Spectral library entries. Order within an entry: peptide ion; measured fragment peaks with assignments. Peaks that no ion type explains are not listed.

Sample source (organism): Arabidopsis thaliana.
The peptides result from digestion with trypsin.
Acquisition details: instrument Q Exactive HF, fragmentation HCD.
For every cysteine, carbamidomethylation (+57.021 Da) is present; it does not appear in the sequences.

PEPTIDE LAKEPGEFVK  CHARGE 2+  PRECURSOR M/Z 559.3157
120.081 13 Imm-F
129.102 100 y1-H2O
130.086 17 y1-NH3
147.113 22 y1
157.134 17 a2
284.124 14 internal-EPG
334.141 8 internal-GEF
393.251 12 y3
431.192 28 internal-PGEF
442.264 19 b4
467.253 7 y8++
530.263 14 internal-PGEFV
579.315 4 y5
676.366 71 y6
787.395 20 y7-H2O
805.410 12 y7
933.506 5 y8
Confidence in the match: very high, 99%

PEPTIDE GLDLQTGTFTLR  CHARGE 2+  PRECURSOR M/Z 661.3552
120.081 43 Imm-F
143.118 53 a2
171.113 52 b2
175.119 80 y1
286.140 83 b3
694.390 56 y6
795.434 100 y7
905.488 22 y8-H2O
906.474 30 y8-NH3
923.491 57 y8
Confidence in the match: high, 90%

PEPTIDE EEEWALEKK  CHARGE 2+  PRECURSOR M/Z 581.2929
129.102 93 y1-H2O
130.086 11 y1-NH3
147.113 37 y1
159.092 100 Imm-W
185.128 8 internal-AL
231.097 32 a2
240.135 39 internal-EK-H2O
241.081 44 b2-H2O
257.198 11 y2-H2O
258.147 8 internal-EK
259.093 24 b2
275.208 59 y2
386.240 20 y3-H2O
404.254 17 y3
443.248 18 y7-H2O++
517.334 39 y4
556.204 24 b4-H2O
588.371 52 y5
774.450 43 y6
903.486 16 y7
Confidence in the match: very high, 99%

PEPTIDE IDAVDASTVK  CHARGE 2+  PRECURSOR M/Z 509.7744
129.102 100 y1-H2O
130.086 13 y1-NH3
147.113 29 y1
187.071 11 internal-DA
201.124 49 a2
229.118 83 b2
246.181 10 y2
300.155 28 b3
505.298 17 y5
620.329 39 y6
719.398 12 y7
790.435 38 y8
905.464 18 y9
Confidence in the match: very high, 99%